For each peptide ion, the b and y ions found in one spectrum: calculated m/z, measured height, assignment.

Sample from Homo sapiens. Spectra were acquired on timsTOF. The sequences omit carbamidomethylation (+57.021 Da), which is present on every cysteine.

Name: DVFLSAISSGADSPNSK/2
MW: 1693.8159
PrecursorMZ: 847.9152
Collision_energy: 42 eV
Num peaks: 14
348.19 79 y3
445.24 100 y4
475.26 58 b4
532.27 74 y5
562.29 73 b5
633.32 100 b6
647.30 63 y6
718.34 80 y7
746.41 79 b7
862.39 18 y9
949.42 44 y10
1062.51 38 y11
1133.54 43 y12
1220.58 28 y13

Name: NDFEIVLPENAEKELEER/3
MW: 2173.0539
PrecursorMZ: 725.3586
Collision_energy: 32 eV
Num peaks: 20
377.15 62 b3
506.19 59 b4
546.29 27 y4
559.28 42 y9^2
619.27 44 b5
623.80 55 y10^2
672.33 100 y11^2
675.33 30 y5
718.34 40 b6
728.87 43 y12^2
778.40 99 y13^2
803.43 36 y6
831.42 71 b7
834.94 39 y14^2
871.44 31 b15^2
899.47 63 y15^2
932.47 51 y7
973.00 41 y16^2
1030.51 51 y17^2
1343.64 16 y11

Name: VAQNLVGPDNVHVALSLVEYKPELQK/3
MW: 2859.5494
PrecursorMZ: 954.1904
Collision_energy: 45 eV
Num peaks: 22
299.17 34 b3
388.26 5 y3
413.21 49 b4
526.30 82 b5
614.35 46 y5
622.82 52 b12^2
625.37 41 b6
682.39 35 b7
723.91 23 y12^2
742.45 32 y6
864.48 14 b17^2
877.50 38 y15^2
905.51 36 y7
984.05 26 y17^2
1034.55 15 y8
1090.09 61 y19^2
1118.60 100 y20^2
1133.62 57 y9
1168.14 35 y21^2
1246.70 21 y10
1281.70 17 y23^2
1517.86 26 y13

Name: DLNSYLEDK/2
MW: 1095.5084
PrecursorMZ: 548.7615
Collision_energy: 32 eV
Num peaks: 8
262.14 40 y2
343.16 44 b3
391.18 100 y3
504.27 38 y4
667.33 21 y5
754.36 86 y6
868.40 82 y7
981.49 5 y8

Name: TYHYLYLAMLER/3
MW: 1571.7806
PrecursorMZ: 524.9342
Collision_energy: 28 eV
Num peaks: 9
304.16 55 y2
402.18 82 b3
417.25 62 y3
548.29 40 y4
565.24 100 b4
619.32 32 y5
678.32 57 b5
841.39 26 b6
954.47 29 b7

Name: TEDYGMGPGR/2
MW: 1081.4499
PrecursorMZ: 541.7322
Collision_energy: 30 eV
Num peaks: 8
346.12 92 b3
386.21 22 y4
517.26 71 y5
566.21 100 b5
574.28 60 y6
737.34 87 y7
852.37 96 y8
981.41 25 y9

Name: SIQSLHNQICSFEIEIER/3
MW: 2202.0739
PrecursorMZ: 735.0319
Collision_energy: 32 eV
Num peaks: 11
417.25 37 y3
546.29 22 y4
591.78 44 y9^2
659.37 73 y5
788.41 27 y6
908.46 42 b8
935.48 33 y7
950.47 47 b16^2
1001.99 100 y16^2
1021.54 47 b9
1022.52 23 y8